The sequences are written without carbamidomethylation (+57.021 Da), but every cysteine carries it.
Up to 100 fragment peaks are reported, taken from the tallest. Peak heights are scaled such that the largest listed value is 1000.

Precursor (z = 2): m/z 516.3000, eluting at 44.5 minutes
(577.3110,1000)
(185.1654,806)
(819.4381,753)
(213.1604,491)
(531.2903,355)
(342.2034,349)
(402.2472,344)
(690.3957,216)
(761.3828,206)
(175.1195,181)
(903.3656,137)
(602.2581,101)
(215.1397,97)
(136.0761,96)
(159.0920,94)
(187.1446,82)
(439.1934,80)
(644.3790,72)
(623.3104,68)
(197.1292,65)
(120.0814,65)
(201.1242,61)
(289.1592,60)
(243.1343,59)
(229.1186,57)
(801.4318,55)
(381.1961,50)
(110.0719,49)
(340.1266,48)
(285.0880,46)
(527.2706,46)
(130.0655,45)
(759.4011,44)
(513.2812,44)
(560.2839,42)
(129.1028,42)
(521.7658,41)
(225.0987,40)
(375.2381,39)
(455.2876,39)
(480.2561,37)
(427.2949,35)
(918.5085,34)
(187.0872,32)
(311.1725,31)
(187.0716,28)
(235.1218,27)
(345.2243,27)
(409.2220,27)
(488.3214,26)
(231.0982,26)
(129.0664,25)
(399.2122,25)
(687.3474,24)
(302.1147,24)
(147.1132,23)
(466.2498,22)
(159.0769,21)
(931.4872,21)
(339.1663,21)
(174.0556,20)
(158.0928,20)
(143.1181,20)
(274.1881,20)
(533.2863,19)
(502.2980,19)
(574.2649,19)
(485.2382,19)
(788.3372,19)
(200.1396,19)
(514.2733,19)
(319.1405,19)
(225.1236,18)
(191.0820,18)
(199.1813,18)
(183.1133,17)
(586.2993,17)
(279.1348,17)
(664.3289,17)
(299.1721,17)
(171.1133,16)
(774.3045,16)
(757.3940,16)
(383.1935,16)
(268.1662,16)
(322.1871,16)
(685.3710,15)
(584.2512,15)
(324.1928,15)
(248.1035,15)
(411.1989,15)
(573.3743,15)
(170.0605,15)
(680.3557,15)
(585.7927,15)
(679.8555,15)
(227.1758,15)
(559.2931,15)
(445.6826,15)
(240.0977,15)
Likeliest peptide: LVELPASFR
Posterior probability: 0.99
Runners-up: none close
PTMs: none
Molecular formula: C48H78N12O13
Error: +4.2 ppm
Source protein: Epithelial sodium channel subunit delta (SCNN1D, P51172)
Measured neutral mass: 1030.585 Da
Assignments:
577.3110	y5
185.1654	a2
819.4381	y7
213.1604	b2
342.2034	b3
690.3957	y6
175.1195	y1
215.1397	EL-CO internal
120.0814	Imm-F
201.1242	VE-CO internal
289.1592	y5^2+
243.1343	EL internal
229.1186	VE internal
801.4318	y7-H2O
560.2839	y5-NH3
455.2876	b4
480.2561	y4
427.2949	a4
918.5085	y8
409.2220	y3
159.0769	AS internal
158.0928	y1-NH3
225.1236	EL-H2O internal
322.1871	y2
324.1928	b3-H2O

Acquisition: The biological material was derived from Homo sapiens. The technique used to fragment the peptides was HCD.